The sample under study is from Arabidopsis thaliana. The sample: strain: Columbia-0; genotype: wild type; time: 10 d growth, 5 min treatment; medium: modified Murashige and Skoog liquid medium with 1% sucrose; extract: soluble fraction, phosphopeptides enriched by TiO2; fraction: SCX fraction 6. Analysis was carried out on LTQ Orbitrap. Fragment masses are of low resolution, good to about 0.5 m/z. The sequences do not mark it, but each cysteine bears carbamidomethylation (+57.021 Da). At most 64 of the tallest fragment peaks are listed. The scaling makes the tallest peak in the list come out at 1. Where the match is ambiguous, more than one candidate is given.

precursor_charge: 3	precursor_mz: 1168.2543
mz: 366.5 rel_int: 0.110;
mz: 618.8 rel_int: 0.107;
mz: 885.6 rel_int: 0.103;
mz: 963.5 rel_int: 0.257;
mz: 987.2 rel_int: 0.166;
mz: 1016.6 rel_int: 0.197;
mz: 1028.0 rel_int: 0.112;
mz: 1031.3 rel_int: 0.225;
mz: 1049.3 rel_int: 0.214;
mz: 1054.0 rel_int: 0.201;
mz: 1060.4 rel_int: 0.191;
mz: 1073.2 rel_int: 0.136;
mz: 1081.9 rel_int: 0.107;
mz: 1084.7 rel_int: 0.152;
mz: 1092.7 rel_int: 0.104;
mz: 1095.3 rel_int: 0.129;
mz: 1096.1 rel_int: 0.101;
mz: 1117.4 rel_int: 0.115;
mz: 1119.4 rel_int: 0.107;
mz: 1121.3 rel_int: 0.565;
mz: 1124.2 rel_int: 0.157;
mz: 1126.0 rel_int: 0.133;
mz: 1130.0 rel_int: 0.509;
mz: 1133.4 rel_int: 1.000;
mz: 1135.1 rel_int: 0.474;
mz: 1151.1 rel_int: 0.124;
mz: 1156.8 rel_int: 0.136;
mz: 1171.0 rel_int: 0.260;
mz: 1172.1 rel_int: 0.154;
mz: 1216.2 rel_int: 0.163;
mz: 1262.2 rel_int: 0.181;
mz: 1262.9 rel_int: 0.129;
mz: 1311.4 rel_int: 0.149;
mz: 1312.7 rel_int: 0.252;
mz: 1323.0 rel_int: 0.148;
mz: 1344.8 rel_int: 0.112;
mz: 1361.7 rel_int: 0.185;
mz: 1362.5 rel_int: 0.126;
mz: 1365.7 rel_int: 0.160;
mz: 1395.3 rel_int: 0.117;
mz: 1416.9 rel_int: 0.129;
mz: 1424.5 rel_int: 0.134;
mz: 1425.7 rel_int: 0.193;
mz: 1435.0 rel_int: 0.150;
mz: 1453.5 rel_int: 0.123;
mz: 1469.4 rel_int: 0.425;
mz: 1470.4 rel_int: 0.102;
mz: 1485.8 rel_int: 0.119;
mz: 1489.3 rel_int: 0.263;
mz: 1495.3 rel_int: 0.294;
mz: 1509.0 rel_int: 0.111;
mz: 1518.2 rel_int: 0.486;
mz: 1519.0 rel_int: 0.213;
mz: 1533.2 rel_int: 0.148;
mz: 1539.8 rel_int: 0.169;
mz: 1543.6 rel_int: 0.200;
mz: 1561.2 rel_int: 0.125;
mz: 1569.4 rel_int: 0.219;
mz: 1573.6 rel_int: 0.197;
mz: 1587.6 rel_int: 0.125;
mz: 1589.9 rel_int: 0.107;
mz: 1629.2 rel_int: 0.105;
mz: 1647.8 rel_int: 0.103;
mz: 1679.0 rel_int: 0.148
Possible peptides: unidentified
Precursor neutral mass: 3501.741 Da